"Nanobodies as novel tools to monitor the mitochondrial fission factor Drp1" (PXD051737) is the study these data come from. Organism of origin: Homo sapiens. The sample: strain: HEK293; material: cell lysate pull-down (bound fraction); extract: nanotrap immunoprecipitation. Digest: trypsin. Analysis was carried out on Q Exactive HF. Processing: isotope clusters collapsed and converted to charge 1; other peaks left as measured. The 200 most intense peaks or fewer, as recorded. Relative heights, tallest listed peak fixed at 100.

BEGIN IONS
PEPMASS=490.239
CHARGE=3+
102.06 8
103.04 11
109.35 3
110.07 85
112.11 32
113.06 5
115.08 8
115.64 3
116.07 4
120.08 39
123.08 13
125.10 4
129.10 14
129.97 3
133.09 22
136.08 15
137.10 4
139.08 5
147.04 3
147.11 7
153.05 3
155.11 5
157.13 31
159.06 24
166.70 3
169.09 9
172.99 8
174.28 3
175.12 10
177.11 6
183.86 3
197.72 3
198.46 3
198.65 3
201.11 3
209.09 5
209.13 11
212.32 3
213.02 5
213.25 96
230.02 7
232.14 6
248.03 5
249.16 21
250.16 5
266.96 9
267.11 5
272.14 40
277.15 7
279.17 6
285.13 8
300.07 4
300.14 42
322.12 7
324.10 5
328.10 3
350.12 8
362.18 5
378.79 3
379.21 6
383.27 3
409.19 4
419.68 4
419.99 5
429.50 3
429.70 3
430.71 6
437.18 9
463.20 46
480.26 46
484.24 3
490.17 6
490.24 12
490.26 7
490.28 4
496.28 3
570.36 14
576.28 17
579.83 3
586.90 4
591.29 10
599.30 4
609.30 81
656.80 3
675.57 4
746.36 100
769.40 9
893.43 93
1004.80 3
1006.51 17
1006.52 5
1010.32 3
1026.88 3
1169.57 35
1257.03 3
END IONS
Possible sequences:
#1 (+26.02)-IC(+57.02)YIFHETFGR [0.90]
Calculated mass: 1467.6969 Da
Explained intensity: 62%
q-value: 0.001
Protein match: Dynamin-1-like protein (DNM1L, O00429)
Species: Homo sapiens
Measured neutral mass: 1467.695 Da
Assignments: imm(E) at 102.06; imm(H) at 110.07; a(1) at 112.11; imm(F) at 120.08; imm(Y) at 136.08; y(1) at 175.12; y(2) at 232.14; internal-YI-CO at 249.16; internal-YI-CO M+1 at 250.16; internal-HE at 267.11; a(2) at 272.14; internal-YI at 277.15; internal-FH at 285.13; b(2) at 300.14; internal-C(+57.02)Y at 324.10; y(3)-NH3 at 362.18; y(3) at 379.21; b(6)^2 at 430.71; b(3) at 463.20; y(4) at 480.26; precursor-H2O^3 at 484.24; precursor^3 at 490.24; b(4) at 576.28; y(5)-H2O at 591.29; y(5) at 609.30; y(10)-NH3^2 at 656.80; y(6) at 746.36; y(7) at 893.43; y(8) at 1006.51; y(9) at 1169.57